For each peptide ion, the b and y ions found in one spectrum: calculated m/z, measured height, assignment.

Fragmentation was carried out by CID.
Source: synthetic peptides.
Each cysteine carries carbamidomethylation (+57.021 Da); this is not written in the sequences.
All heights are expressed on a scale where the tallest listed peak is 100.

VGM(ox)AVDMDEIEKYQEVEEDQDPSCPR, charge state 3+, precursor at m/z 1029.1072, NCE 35
375.170	4	b4
432.202	7	y3
474.238	7	b5
487.703	1	y8++
519.234	4	y4
589.265	3	b6
616.287	100	y5
616.746	44	y10++
666.280	4	y11++
720.305	4	b7
730.802	1	y12++
731.314	33	y6
749.334	1	b13++
794.831	2	y13++
813.363	9	b14++
835.332	4	b8
859.373	14	y7
876.362	3	y14++
877.884	22	b15++
927.418	21	b16++
940.410	13	y15++
964.375	7	b9
974.400	21	y8
991.940	24	b17++
1004.931	10	y16++
1056.461	11	b18++
1061.473	7	y17++
1077.459	6	b10
1103.442	24	y9
1113.974	20	b19++
1125.995	3	y18++
1178.004	29	b20++
1183.508	11	y19++
1206.502	10	b11
1232.485	29	y10
1235.517	94	b21++
1249.028	2	y20++
1306.542	30	y21++
1327.560	9	b23++
1331.553	13	y11
1334.597	6	b12
1391.595	3	y23++
1456.101	2	b25++
1460.596	6	y12
1493.623	1	y25++
1497.660	4	b13
1588.654	1	y13
1625.719	3	b14
1754.761	5	b15
1853.830	5	b16
1982.872	1	b17

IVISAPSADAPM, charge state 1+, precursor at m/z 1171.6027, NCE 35
484.313	7	b5
581.366	4	b6
668.398	2	b7
688.297	87	y7
739.435	8	b8
759.334	17	y8
846.366	16	y9
854.462	25	b9
925.499	100	b10
959.450	15	y10
1022.552	4	b11

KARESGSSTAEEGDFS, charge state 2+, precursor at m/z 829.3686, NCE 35
485.283	2	b4
488.246	2	b10++
552.768	7	b11++
554.209	6	y5
572.315	1	b5
617.289	12	b12++
629.337	4	b6
645.800	5	b13++
683.252	3	y6
703.313	100	b14++
716.369	4	b7
754.289	9	y7
765.321	2	y15++
776.847	43	b15++
803.401	3	b8
904.448	4	b9
975.485	13	b10
1029.401	1	y10
1086.422	2	y11
1104.528	24	b11
1173.454	2	y12
1233.571	7	b12
1290.592	2	b13
1405.619	3	b14
1458.598	2	y14
1529.635	3	y15

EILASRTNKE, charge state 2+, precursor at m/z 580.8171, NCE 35
243.134	25	b2
276.155	8	y2
356.218	10	b3
367.693	7	y6++
386.222	8	b7++
390.198	3	y3
403.212	11	y7++
427.255	7	b4
443.243	3	b8++
459.754	100	y8++
491.246	8	y4
507.291	61	b9++
514.287	5	b5
516.296	36	y9++
647.347	13	y5
670.388	10	b6
734.379	54	y6
771.436	33	b7
805.416	69	y7
885.479	21	b8
918.500	72	y8
1013.574	13	b9

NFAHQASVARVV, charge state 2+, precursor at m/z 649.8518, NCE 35
217.155	2	y2
262.119	5	b2
315.700	1	y6++
333.156	4	b3
373.256	11	y3
428.209	3	b8++
444.293	19	y4
463.728	2	b9++
470.215	33	b4
483.778	46	y9++
519.296	16	y10++
541.778	78	b10++
543.361	17	y5
591.312	100	b11++
592.830	16	y11++
598.273	35	b5
630.393	37	y6
669.310	18	b6
701.430	63	y7
756.342	6	b7
829.489	64	y8
855.411	10	b8
926.448	13	b9
966.548	28	y9
1037.585	7	y10

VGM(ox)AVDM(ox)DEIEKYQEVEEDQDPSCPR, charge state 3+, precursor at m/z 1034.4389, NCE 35
375.170	3	b4
432.202	5	y3
474.238	7	b5
519.234	3	y4
589.265	4	b6
616.287	100	y5
666.280	2	y11++
730.802	1	y12++
731.314	25	y6
736.300	2	b7
757.331	2	b13++
821.360	8	b14++
851.327	4	b8
859.373	17	y7
876.362	6	y14++
885.882	19	b15++
935.416	20	b16++
940.410	11	y15++
974.400	29	y8
980.370	7	b9
999.937	17	b17++
1004.931	10	y16++
1061.473	5	y17++
1064.458	9	b18++
1093.454	9	b10
1103.442	30	y9
1121.972	21	b19++
1125.995	6	y18++
1183.508	7	y19++
1186.001	21	b20++
1222.497	13	b11
1232.485	39	y10
1243.515	82	b21++
1257.026	10	y20++
1314.539	44	y21++
1331.553	17	y11
1335.557	7	b23++
1350.592	6	b12
1364.073	13	y22++
1399.592	14	y23++
1415.572	24	b24++
1460.596	10	y12
1513.655	7	b13
1588.654	2	y13
1641.714	5	b14
1751.718	2	y14
1770.756	5	b15
1869.824	5	b16
1998.867	2	b17

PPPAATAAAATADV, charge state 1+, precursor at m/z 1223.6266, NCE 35
363.203	7	b4
434.240	11	b5
535.287	6	b6
606.325	7	b7
677.362	16	b8
748.399	30	b9
819.436	36	b10
920.484	19	b11
991.521	22	b12
1029.521	8	y12
1106.548	100	b13
1126.574	17	y13

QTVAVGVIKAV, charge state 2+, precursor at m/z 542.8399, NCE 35
189.123	9	y2
230.114	7	b2
293.700	5	y6++
317.218	19	y3
329.182	5	b3
343.234	1	y7++
400.219	6	b4
428.287	3	y9++
430.302	50	y4
448.782	11	b9++
478.811	2	y10++
484.300	77	b10++
499.287	12	b5
529.371	6	y5
556.309	2	b6
586.392	100	y6
655.377	15	b7
685.461	22	y7
756.498	22	y8
768.461	17	b8
855.566	19	y9
896.556	14	b9
967.594	6	b10

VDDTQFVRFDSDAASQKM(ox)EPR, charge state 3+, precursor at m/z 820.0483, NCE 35
272.172	38	y2
401.214	3	y3
431.177	2	b4
446.221	8	y7++
481.740	3	y8++
517.258	38	y9++
548.250	11	y4
559.236	2	b5
574.772	2	y10++
612.288	11	b10++
618.288	19	y11++
675.801	2	y12++
676.345	16	y5
706.304	3	b6
713.318	5	b12++
749.336	100	y13++
784.355	5	b14++
804.403	6	y6
805.373	5	b7
827.871	12	b15++
876.920	5	y15++
891.435	20	y7
950.455	12	y16++
955.948	3	b17++
961.474	6	b8
962.472	12	y8
1014.484	8	y17++
1029.465	5	b18++
1033.510	6	y9
1065.008	3	y18++
1093.987	92	b19++
1108.542	2	b9
1122.521	9	y19++
1148.536	5	y10
1180.035	6	y20++
1223.569	17	b10
1235.568	2	y11
1310.601	3	b11
1425.628	22	b12
1496.665	5	b13
1497.664	5	y13
1567.702	6	b14
1654.734	2	b15
1782.793	2	b16

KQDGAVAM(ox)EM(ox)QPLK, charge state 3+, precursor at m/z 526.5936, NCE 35
260.197	3	y2
300.161	1	b6++
316.675	2	y5++
335.680	14	b7++
357.250	44	y3
372.188	4	b3
381.197	9	y6++
409.197	21	b8++
429.209	1	b4
454.714	50	y7++
473.719	20	b9++
485.308	13	y4
490.233	84	y8++
500.246	21	b5
539.767	8	y9++
547.236	18	b10++
575.286	2	y10++
599.315	56	b6
603.797	4	y11++
611.266	68	b11++
632.344	22	y5
659.792	3	b12++
661.310	3	y12++
670.352	39	b7
716.334	100	b13++
725.339	7	y13++
761.386	44	y6
817.387	7	b8
908.422	19	y7
946.430	2	b9
979.459	4	y8
1093.465	3	b10

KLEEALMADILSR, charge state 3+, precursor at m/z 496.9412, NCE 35
175.119	6	y1
242.186	1	b2
244.663	6	y4++
262.151	41	y2
302.177	7	y5++
337.695	17	y6++
342.700	6	b6++
371.229	3	b3
375.235	90	y3
403.215	30	y7++
408.220	21	b7++
443.739	52	b8++
459.758	7	y8++
488.319	53	y4
501.252	5	b9++
557.794	100	b10++
571.309	12	b5
603.346	46	y5
614.336	76	b11++
624.319	2	y11++
657.852	17	b12++
674.383	31	y6
680.861	2	y12++
684.393	44	b6
805.424	8	y7
815.433	23	b7
886.470	5	b8
1001.497	17	b9
1114.581	3	b10

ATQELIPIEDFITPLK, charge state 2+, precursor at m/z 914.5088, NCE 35
357.250	6	y3
430.193	1	b4
458.297	5	y4
543.277	10	b5
656.361	24	b6
718.450	1	y6
828.466	2	y14++
833.477	2	y7
866.498	2	b8
962.519	2	y8
1172.656	100	y10
1285.740	13	y11
1370.720	5	b12
1398.824	2	y12
1471.768	8	b13

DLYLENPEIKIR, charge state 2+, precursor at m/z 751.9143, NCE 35
229.118	9	b2
288.203	12	y2
378.242	3	y6++
392.182	44	b3
416.298	21	y3
435.264	12	y7++
499.785	6	y8++
505.266	26	b4
529.382	32	y4
556.327	35	y9++
608.316	9	b10++
634.308	24	b5
637.859	100	y10++
658.425	50	y5
664.858	9	b11++
694.401	53	y11++
755.477	44	y6
869.520	94	y7
974.447	6	b8
998.563	88	y8
1087.531	12	b9
1111.647	35	y9
1274.710	9	y10
1328.710	15	b11